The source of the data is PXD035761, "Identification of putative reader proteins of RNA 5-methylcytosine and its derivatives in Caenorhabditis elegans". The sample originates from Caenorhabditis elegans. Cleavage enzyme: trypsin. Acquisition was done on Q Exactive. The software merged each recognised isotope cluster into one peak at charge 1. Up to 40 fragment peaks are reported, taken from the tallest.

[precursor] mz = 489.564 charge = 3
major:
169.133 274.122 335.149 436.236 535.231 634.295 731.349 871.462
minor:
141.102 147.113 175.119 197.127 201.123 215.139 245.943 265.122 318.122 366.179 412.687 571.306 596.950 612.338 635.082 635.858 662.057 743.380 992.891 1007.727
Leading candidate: IC(+57.02)FSVEPVAEC(+57.02)R - 99%
Calculated monoisotopic mass: 1465.6694 Da
Backbone bonds with an ion: 6 of 11
Observed mass: 1465.670 Da
Peak labels: internal PV-CO (169.133), y1 (175.119), internal PV (197.127), b2 (274.122), y2-NH3 (318.122), y2 (335.149), y6++ (366.179), y4 (535.231), y5 (634.295), y6 (731.349)